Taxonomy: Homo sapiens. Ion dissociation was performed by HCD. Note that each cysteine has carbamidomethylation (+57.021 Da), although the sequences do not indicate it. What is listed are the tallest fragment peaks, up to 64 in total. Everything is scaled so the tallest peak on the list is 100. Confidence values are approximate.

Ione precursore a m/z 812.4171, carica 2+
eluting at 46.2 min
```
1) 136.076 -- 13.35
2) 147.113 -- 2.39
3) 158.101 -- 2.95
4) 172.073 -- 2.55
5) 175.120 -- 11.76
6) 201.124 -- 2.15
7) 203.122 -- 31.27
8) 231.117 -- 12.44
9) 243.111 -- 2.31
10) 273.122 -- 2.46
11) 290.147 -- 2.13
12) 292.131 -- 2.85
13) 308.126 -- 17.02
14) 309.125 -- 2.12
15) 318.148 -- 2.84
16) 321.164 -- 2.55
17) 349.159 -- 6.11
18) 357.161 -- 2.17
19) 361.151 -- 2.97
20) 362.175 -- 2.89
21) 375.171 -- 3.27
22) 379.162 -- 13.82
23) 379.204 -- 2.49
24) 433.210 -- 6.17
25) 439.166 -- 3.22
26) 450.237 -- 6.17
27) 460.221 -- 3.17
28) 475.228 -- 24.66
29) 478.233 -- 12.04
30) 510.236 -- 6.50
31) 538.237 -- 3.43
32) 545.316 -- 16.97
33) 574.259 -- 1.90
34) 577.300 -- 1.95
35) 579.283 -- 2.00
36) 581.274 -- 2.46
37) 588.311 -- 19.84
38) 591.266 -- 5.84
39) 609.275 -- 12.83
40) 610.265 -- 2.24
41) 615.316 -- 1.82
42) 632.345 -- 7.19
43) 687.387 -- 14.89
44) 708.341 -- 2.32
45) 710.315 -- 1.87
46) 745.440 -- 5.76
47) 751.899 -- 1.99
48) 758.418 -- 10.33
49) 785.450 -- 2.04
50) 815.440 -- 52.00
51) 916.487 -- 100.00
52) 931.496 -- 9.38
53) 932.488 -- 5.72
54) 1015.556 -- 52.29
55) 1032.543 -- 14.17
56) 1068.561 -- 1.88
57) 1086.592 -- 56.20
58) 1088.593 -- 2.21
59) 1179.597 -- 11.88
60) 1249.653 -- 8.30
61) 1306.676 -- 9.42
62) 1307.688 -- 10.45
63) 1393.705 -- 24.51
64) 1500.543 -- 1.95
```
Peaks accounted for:
  175.120 y1 +R
  290.147 y2 +D
  475.228 y4 +GQ
  588.311 y5 +L
  687.387 y6 +V
  758.418 y7 +A
  815.440 y8 +G
  916.487 y9 +T
  1015.556 y10 +V
  1086.592 y11 +A
  1249.653 y12 +Y
  1306.676 y13 +G
  1393.705 y14 +S
  231.117 b2 +MV
  318.148 b3 +S
  375.171 b4 +G
  538.237 b5 +Y
  609.275 b6 +A
  708.341 b7 +V
  273.122 y2-NH3
  450.237 y9-NH3^2
  357.161 b4-H2O
  591.266 b6-H2O
  203.122 a2
  510.236 a5
  581.274 a6
  201.124 internal VT
  292.131 internal GYA
  308.126 internal SGY
  379.162 internal SGYA
  136.076 imm. Y
  1307.688 y13+i
Candidate: MVSGYAVTGAVLGQDR
Confidence: 0.99
Formula: C69H114N20O23S | Error: +6.8 ppm | Intensity explained: 79% | Bonds covered: 13 of 15 | Source protein: Spermatogenesis-associated protein 20 (SPATA20, Q8TB22) | Location: 512-527 | Organism: Homo sapiens | Observed mass: 1622.820 Da